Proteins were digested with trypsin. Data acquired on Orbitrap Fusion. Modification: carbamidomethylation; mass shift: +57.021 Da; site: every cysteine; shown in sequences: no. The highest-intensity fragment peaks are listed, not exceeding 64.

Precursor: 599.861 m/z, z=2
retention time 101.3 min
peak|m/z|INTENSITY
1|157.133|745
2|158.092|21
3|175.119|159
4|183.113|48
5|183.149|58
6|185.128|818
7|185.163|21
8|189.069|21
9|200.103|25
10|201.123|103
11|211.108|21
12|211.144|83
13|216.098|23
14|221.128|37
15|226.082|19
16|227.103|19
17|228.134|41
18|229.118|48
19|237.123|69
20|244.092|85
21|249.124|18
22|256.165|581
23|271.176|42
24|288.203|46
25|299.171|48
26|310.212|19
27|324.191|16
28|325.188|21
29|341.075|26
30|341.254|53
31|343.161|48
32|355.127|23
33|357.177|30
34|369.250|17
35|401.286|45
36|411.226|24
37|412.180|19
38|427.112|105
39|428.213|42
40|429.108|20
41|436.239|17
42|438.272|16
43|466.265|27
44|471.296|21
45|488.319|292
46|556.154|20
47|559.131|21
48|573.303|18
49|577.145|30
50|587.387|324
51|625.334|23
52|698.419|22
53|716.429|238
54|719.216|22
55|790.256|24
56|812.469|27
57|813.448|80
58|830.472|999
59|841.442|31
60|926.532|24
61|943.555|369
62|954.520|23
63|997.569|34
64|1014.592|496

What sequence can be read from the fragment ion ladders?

The neutral mass calculated from the precursor m/z 599.861 and charge 2+ is 1197.707 Da.

y series, C-terminal residue first, counted from water plus a proton (19.018):
y1 175.119: +156.101 = R
y2 288.203: +113.084 = L/I
y3 401.286: +113.083 = L/I
y4 488.319: +87.033 = S
y5 587.387: +99.068 = V
y6 716.429: +129.042 = E
y7 830.472: +114.043 = N
y8 943.555: +113.083 = L/I
y9 1014.592: +71.037 = A
From: last y ion; to: whole peptide (MH+); difference: 184.12 = a gap that may be A + L/I (this step gives no order)

b series | from N-terminus | start H+ (1.007):
b2 185.128: +184.121 = a gap that may be A + L/I (this step gives no order)
b3 256.165: +71.037 = A
b4 369.250: +113.085 = L/I

Partial sequence: <184.121>ALNEVSLLR. Mass does not tell L from I, so L stands for either.

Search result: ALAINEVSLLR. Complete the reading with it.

- AL: calculated 184.121, observed 184.121
Whole peptide: calculated 1197.708 Da, measured 1197.707.

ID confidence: almost certain, 99%
Assigned peaks:
m/z 830.472: y(7)
m/z 185.128: b(2)
m/z 157.133: a(2)
m/z 256.165: b(3)
m/z 1014.592: y(9)
m/z 943.555: y(8)
m/z 587.387: y(5)
m/z 488.319: y(4)
m/z 716.429: y(6)
m/z 175.119: y(1)
m/z 201.123: internal SL
m/z 244.092: internal NE
m/z 813.448: y(7)-NH3
m/z 341.254: a(4)
m/z 183.113: internal SL-H2O
m/z 229.118: internal EV
m/z 343.161: internal NEV
m/z 299.171: internal AIN
m/z 288.203: y(2)
m/z 401.286: y(3)
m/z 428.213: internal AINE
m/z 271.176: y(2)-NH3
m/z 228.134: internal IN
m/z 997.569: y(9)-NH3
m/z 357.177: internal INE
m/z 466.265: b(5)-NH3
m/z 926.532: y(8)-NH3
m/z 216.098: internal NE-CO
m/z 698.419: y(6)-H2O
m/z 158.092: y(1)-NH3
m/z 211.108: internal EV-H2O
m/z 471.296: y(4)-NH3
m/z 226.082: internal NE-H2O
m/z 369.250: b(4)